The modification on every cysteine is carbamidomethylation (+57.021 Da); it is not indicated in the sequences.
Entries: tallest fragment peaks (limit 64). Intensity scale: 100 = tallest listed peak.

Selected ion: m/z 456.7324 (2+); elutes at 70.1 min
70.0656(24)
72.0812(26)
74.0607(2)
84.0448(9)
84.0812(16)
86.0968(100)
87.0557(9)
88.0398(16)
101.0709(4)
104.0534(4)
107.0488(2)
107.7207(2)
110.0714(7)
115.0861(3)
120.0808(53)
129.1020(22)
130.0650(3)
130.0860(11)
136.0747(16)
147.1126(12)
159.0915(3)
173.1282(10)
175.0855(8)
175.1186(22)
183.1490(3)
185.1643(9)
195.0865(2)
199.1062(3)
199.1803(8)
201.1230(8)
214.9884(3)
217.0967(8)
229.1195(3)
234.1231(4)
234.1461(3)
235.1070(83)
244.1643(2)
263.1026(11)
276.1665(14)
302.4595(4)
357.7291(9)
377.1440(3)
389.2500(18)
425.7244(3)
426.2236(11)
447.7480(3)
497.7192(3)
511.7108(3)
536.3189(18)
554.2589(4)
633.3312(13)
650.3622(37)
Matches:
#1 DFNFLTR (prob. 99%)
Elemental formula: C42H61N11O12
Mass error: +0.1 ppm
Share of listed intensity explained: 59%
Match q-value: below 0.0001
Protein: Uncharacterized protein (100679117, A0A7M7GF14)
Species: Nasonia vitripennis
Residues whose order the peaks leave open: D1-F2
Peak identities: {"immonium T": 74.0607, "immonium L/I": 86.0968, "immonium N": 87.0557, "a1": 88.0398, "immonium F": 120.0808, "y1": 175.1186, "a2": 235.1070, "b2": 263.1026, "y2": 276.1665, "b3": 377.1440, "y3": 389.2500, "y4": 536.3189, "y5-NH3": 633.3312, "y5": 650.3622}

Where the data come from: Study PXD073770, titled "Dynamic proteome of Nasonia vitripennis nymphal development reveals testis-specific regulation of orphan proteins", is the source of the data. Derived from Nasonia vitripennis. Proteolytic enzyme: trypsin. Instrument | Q Exactive HF.